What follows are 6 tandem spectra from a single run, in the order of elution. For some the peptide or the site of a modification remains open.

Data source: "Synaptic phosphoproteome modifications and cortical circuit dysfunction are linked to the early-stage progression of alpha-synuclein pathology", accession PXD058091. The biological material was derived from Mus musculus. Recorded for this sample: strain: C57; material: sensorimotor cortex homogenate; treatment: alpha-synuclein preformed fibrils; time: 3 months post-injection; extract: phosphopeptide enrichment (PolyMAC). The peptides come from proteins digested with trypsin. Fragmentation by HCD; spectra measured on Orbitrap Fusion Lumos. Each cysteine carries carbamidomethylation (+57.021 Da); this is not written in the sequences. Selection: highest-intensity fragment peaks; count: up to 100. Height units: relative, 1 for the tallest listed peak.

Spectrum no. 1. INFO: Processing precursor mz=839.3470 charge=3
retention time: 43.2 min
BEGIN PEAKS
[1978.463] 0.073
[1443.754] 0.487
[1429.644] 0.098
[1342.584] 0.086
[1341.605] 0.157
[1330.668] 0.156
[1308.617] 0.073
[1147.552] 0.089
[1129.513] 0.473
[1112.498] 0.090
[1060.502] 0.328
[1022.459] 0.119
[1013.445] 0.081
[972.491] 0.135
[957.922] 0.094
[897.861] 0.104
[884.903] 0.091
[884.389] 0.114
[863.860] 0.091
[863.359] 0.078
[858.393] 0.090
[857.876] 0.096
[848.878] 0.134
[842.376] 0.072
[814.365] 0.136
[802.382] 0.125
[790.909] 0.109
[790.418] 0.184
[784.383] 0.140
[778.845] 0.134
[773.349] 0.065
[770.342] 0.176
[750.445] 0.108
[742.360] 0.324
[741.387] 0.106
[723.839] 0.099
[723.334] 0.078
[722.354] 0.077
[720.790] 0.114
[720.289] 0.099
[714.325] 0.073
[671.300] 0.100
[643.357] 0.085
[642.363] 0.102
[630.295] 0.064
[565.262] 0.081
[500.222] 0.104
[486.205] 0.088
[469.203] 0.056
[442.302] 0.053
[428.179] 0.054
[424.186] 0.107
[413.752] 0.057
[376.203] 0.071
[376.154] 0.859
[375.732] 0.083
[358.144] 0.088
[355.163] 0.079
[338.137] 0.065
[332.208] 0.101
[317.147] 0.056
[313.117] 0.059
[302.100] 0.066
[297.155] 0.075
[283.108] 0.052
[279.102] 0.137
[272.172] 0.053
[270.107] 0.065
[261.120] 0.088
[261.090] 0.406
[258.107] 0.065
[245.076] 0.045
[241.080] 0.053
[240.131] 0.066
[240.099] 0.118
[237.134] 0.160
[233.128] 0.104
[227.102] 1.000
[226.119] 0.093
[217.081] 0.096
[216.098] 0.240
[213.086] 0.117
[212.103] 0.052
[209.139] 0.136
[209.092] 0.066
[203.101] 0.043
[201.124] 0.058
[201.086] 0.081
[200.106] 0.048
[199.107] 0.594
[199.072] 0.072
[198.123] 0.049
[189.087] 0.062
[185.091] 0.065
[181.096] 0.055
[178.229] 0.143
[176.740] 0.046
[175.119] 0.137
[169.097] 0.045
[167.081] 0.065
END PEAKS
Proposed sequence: TNFHQRFES[Phospho]PDSQASAEQPEM
Confidence: very high, 99%
Mods: phosphorylation on S9 | Molecular formula: C102H151N30O41PS | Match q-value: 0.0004
Fragment annotation: 199.072 b2-NH3 | 216.098 b2 | 261.090 y2-H2O | 279.102 y2 | 355.163 internal-EQP | 358.144 y3-H2O | 376.154 y3 | 428.179 internal-PDSQ | 486.205 y4-H2O | 500.222 b4 | 565.262 b9-H3PO4 2+ | 671.300 b11-H3PO4 2+ | 720.289 b11 2+ | 720.790 b11 2+ M+1 | 778.845 b13-H3PO4 2+ | 784.383 b6 | 814.365 b14-H3PO4 2+ | 857.876 b15-H3PO4 2+ | 863.359 b14 2+ | 863.860 b14 2+ M+1 | 897.861 b15-H2O 2+ | 957.922 b17-H3PO4 2+ | 1060.502 b8 | 1129.513 b9-H3PO4 | 1341.605 b11-H3PO4

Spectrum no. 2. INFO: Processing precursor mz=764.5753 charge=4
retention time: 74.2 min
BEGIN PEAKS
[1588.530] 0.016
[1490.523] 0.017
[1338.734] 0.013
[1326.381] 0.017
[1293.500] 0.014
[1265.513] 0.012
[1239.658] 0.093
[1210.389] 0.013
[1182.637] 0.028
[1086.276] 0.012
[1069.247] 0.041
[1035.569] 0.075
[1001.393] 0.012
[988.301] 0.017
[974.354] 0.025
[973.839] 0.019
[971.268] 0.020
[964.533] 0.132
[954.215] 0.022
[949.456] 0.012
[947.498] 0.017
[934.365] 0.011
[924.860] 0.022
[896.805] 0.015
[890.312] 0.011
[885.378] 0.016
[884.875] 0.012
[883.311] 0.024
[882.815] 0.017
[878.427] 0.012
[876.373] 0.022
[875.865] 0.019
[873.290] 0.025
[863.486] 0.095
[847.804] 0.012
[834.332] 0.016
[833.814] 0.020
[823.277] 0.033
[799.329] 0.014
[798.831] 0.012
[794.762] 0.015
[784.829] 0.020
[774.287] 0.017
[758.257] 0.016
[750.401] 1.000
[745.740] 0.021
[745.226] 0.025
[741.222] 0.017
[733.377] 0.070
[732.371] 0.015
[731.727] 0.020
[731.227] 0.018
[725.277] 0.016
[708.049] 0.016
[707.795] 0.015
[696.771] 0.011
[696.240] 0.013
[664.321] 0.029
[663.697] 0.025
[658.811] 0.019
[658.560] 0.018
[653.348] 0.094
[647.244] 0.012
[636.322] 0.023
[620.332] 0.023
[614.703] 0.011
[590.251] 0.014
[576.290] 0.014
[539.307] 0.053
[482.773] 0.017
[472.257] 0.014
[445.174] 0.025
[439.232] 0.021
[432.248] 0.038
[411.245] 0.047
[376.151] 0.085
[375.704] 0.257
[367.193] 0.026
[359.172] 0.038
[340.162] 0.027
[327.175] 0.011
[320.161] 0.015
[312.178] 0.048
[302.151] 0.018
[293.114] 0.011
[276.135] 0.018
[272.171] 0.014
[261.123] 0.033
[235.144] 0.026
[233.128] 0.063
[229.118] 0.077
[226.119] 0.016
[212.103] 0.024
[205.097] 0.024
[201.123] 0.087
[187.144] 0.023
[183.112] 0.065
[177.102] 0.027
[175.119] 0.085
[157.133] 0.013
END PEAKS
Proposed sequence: LDPYDS[Phospho]S[Phospho]EDDKEYVGFATLPNQVHR
Confidence: very low, 30%
Alternatives: LDPY[Phospho]DSS[Phospho]EDDKEYVGFATLPNQVHR (very low, 20%); LDPY[Phospho]DS[Phospho]SEDDKEYVGFATLPNQVHR (very low, 20%); LDPYDS[Phospho]SEDDKEY[Phospho]VGFATLPNQVHR (very low, 10%); something else (very low, 20%)
The peaks do not settle the modification site.
Fragment annotation, assuming the first: 175.119 y1 | 177.102 internal-GF-CO | 201.123 a2 | 205.097 internal-GF | 212.103 internal-PN | 229.118 b2 | 233.128 internal-PY-CO | 261.123 internal-PY | 276.135 internal-GFA | 293.114 internal-EY | 312.178 y2 | 320.161 internal-YVG | 327.175 y5 2+ | 340.162 internal-PNQ | 367.193 y6-NH3 2+ | 375.704 y6 2+ | 376.151 internal-DPY | 411.245 y3 | 432.248 y7 2+ | 439.232 internal-PNQV | 482.773 y8 2+ | 539.307 y4 | 576.290 internal-PNQVH | 620.332 y11 2+ | 636.322 y5-NH3 | 653.348 y5 | 733.377 y6-NH3 | 750.401 y6 | 863.486 y7 | 947.498 y8-NH3 | 964.533 y8 | 1035.569 y9 | 1182.637 y10 | 1239.658 y11 | 1338.734 y12

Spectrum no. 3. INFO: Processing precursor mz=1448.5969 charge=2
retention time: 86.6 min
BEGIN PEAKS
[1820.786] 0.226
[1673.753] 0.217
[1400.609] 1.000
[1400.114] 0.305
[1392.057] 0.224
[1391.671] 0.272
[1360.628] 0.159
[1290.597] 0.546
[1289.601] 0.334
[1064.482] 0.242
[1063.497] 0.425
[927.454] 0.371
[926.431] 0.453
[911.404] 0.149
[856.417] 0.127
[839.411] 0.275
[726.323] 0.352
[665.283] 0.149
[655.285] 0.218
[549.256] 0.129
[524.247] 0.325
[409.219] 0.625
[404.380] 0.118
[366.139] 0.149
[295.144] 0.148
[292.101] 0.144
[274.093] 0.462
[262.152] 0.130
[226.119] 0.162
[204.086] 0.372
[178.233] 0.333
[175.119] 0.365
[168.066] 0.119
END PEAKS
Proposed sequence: SEQSSMSIEFGQES[Phospho]PEHSLAMDFSR
Confidence: low, 45%
Alternatives: S[Phospho]EQSSMSIEFGQESPEHSLAMDFSR (very low, 20%); SEQS[Phospho]SMSIEFGQESPEHSLAMDFSR (very low, 10%); SEQSS[Phospho]MSIEFGQESPEHSLAMDFSR (very low, 5%); something else (very low, 20%)
The peaks do not settle the modification site.
Fragment annotation, assuming the first: 175.119 y1 | 262.152 y2 | 409.219 y3 | 524.247 y4 | 655.285 y5 | 726.323 y6 | 839.411 y7 | 926.431 y8 | 1063.497 y9 | 1289.601 y11

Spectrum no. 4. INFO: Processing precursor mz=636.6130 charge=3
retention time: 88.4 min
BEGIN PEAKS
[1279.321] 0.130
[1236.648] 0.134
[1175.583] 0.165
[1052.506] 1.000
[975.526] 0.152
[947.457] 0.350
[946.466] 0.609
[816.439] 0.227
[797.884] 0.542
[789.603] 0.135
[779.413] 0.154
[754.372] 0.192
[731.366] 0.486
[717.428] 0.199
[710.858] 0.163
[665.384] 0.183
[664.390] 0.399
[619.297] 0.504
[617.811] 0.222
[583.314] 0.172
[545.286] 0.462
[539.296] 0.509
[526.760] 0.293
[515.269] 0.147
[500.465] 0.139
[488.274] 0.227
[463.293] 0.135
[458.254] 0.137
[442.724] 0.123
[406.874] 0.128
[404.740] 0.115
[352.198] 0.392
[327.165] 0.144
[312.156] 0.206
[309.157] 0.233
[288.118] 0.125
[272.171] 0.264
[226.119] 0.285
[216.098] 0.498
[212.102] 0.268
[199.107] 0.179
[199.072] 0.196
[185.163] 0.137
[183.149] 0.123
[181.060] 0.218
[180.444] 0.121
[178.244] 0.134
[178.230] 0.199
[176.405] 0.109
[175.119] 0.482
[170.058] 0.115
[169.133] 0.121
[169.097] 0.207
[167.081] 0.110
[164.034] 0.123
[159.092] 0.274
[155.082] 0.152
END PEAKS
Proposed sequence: SQSSWS[Phospho]LPSHWSPWR
Confidence: high, 95%
Mods: phosphorylation on S6 | Molecular formula: C84H115N24O26P
Fragment annotation: 159.092 W immonium | 175.119 y1 | 199.072 b2-NH3 | 216.098 b2 | 458.254 y3 | 526.760 y8 2+ | 545.286 y4 | 617.811 y10-H3PO4 2+ | 710.858 y11-H3PO4 2+ | 731.366 y5 | 754.372 y12-H3PO4 2+ | 797.884 y13-H3PO4 2+ | 1052.506 y8

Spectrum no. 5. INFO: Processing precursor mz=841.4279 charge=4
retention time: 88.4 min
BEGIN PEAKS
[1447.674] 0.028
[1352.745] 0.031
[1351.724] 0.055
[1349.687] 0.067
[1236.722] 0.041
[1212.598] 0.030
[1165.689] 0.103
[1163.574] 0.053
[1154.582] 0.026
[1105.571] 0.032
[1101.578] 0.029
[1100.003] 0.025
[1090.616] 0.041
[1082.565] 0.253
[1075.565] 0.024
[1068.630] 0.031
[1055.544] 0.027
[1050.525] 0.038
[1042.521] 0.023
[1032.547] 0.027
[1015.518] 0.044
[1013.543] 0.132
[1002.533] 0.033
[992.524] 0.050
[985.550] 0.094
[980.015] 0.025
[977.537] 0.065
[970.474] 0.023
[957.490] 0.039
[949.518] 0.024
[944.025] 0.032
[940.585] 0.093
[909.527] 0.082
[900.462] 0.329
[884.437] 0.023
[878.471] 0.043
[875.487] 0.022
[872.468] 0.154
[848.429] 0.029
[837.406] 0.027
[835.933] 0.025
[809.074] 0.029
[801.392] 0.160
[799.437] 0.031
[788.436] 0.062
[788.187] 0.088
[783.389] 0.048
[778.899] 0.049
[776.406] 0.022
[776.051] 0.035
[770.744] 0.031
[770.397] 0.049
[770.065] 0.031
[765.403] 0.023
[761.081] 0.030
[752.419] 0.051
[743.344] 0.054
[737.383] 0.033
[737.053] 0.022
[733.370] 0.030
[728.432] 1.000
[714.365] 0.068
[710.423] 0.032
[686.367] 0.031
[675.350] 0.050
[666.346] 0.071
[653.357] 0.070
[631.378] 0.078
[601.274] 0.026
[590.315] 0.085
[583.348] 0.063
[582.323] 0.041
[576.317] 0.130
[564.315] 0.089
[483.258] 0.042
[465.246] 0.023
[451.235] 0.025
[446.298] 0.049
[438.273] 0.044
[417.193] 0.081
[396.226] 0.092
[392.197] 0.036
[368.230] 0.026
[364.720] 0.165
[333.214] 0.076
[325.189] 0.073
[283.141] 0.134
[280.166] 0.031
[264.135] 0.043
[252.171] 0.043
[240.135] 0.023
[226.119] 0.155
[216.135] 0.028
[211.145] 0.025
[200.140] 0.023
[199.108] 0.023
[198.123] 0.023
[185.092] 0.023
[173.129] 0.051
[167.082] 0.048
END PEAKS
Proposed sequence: MERPSISVIS[Phospho]PTS[Phospho]PGALKDAPQVLPGQLSVK
Confidence: high, 90%
Alternatives: MERPSISVIS[Phospho]PT[Phospho]SPGALKDAPQVLPGQLSVK (very low, 5%)
The peaks do not settle the modification site.
Mods: phosphorylation on S10 and phosphorylation on S13 | Molecular formula: C141H242N38O50P2S
Fragment annotation, assuming the first: 167.082 internal-PS-H2O | 185.092 internal-PS | 198.123 internal-PQ-CO | 199.108 internal-PT | 211.145 internal-LP | 226.119 internal-PQ | 283.141 internal-PGQ | 325.189 internal-PQV | 333.214 y3 | 364.720 y7 2+ | 392.197 b7-H2O 2+ | 396.226 internal-APQV | 417.193 b3 | 438.273 internal-PQVL | 446.298 y4 | 483.258 internal-PGQLS | 582.323 internal-PGALKD | 583.348 y11 2+ | 590.315 b11-H3PO4 2+ | 601.274 b5 | 631.378 y6 | 686.367 a6 | 710.423 y7-H2O | 714.365 b6 | 728.432 y7 | 737.383 y28 4+ | 776.406 y29 4+ | 783.389 b7-H2O | 801.392 b7 | 872.468 a8 | 900.462 b8 | 909.527 y18 2+ | 940.585 y9 | 944.025 y19-H3PO4 2+ | 957.490 b18-H3PO4 2+ | 985.550 a9 | 1013.543 b9 | 1050.525 b20-H3PO4 2+ | 1068.630 y10 | 1082.565 b10-H3PO4 | 1165.689 y11 | 1212.598 b23-H3PO4 2+ | 1236.722 y12 | 1447.674 b13-H3PO4

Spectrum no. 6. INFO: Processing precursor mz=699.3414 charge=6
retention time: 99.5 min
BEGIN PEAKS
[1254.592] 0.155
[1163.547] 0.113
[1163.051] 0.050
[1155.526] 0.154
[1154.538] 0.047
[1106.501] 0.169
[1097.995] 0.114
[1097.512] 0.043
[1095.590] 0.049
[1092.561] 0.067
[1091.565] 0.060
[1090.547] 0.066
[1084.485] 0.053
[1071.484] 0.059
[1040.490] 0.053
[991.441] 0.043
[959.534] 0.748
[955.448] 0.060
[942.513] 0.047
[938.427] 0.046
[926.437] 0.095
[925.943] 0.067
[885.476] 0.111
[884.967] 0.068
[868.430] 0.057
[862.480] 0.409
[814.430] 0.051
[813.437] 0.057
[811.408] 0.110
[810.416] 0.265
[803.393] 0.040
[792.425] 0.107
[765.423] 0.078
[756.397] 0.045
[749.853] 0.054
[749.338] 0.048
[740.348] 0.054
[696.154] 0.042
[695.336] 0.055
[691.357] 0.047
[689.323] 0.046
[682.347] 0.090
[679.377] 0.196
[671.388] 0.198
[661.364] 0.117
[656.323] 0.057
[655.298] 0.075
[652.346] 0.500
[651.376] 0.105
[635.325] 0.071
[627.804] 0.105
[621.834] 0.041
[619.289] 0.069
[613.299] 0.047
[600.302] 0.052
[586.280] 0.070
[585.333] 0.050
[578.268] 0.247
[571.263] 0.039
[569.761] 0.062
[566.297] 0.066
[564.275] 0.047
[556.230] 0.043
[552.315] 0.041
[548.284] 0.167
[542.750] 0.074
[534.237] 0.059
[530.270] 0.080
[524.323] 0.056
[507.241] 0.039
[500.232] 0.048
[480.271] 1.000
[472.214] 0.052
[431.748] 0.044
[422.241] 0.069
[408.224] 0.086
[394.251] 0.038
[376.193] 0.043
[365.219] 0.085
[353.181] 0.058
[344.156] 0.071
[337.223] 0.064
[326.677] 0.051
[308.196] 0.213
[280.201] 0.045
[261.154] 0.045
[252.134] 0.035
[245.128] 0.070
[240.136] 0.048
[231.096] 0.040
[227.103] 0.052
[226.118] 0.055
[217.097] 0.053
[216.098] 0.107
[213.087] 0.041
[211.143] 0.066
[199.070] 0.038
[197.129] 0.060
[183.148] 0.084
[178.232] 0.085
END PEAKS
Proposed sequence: SQQQKPEEEAVSSSQS[Phospho]PTATEIPGPLGSGLMPPLPFFNK
Confidence: very low, 35%
Alternatives: SQQQKPEEEAVSS[Phospho]SQSPTATEIPGPLGSGLMPPLPFFNK (very low, 20%); SQQQKPEEEAVSSS[Phospho]QSPTATEIPGPLGSGLMPPLPFFNK (very low, 20%); SQQQKPEEEAVS[Phospho]SSQSPTATEIPGPLGSGLMPPLPFFNK (very low, 10%); something else (very low, 15%)
The peaks do not settle the modification site.
Fragment annotation, assuming the first: 183.148 internal-IP-CO | 199.070 b2-NH3 | 211.143 internal-IP | 213.087 internal-TE-H2O | 216.098 b2 | 227.103 internal-PE | 231.096 internal-TE | 245.128 internal-PF | 252.134 internal-PGP | 261.154 y2 | 308.196 internal-PPL | 326.677 y5 2+ | 344.156 b3 | 365.219 internal-IPGP | 408.224 y3 | 422.241 internal-PGPLG | 431.748 y7 2+ | 472.214 b4 | 480.271 y8 2+ | 500.232 internal-PTATE | 534.237 b9-NH3 2+ | 542.750 b9 2+ | 552.315 internal-PPLPF | 569.761 b10-NH3 2+ | 578.268 b10 2+ | 600.302 b5 | 619.289 b11-NH3 2+ | 627.804 b11 2+ | 635.325 y5-NH3 | 652.346 y5 | 749.338 b14-H2O 2+ | 765.423 y6 | 862.480 y7 | 884.967 y17 2+ | 885.476 y17 2+ M+1 | 938.427 b8-NH3 | 942.513 y8-NH3 | 955.448 b8 | 959.534 y8 | 1084.485 b9 | 1106.501 b21-H3PO4 2+ | 1155.526 b10 | 1163.051 b22-H3PO4 2+ | 1163.547 b22-H3PO4 2+ M+1 | 1254.592 b11